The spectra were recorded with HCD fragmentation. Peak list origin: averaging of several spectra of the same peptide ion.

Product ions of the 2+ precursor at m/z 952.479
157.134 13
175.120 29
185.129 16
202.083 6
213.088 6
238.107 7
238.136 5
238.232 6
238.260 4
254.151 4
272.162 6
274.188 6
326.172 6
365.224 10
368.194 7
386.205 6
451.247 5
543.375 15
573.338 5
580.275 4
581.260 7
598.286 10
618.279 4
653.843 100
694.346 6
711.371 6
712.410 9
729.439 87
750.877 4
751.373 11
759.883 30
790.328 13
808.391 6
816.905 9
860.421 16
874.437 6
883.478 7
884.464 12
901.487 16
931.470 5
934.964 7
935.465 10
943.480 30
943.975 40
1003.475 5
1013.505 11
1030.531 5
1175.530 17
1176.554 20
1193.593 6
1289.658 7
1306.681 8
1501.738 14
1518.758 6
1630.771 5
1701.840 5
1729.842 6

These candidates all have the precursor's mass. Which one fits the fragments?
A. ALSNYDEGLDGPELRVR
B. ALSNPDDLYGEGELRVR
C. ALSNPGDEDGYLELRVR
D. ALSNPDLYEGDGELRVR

ALSNPDLYEGDGELRVR, candidate D. b and y ion matches: 12 for A, 18 for B, 13 for C and 24 for D.

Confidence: firm
What each peak is: 157.13 (a2), 175.12 (y1), 185.13 (b2), 202.08 (SN internal), 213.09 (PD internal), 254.15 (b3-H2O), 272.16 (b3), 274.19 (y2), 326.17 (PDL internal), 368.19 (b4-H2O), 386.21 (b4), 451.25 (y8^2), 543.38 (y4), 580.28 (b6-H2O), 581.26 (b6-NH3), 598.29 (b6), 618.28 (PDLYE internal), 653.84 (y11^2), 694.35 (b7-NH3), 711.37 (b7), 712.41 (y6-NH3), 729.44 (y6), 750.88 (y13-H2O^2), 751.37 (y13-NH3^2), 759.88 (y13^2), 808.39 (y14-NH3^2), 816.91 (y14^2), 860.42 (y15^2), 874.44 (b8), 883.48 (y8-H2O), 884.46 (y8-NH3), 901.49 (y8), 943.48 (prec-H2O^2), 943.98 (prec-NH3^2), 1003.48 (b9), 1013.51 (y9-NH3), 1030.53 (y9), 1175.53 (b11), 1193.59 (y10), 1289.66 (y11-NH3), 1306.68 (y11), 1501.74 (y13-NH3), 1518.76 (y13), 1630.77 (b15), 1701.84 (a16), 1729.84 (b16)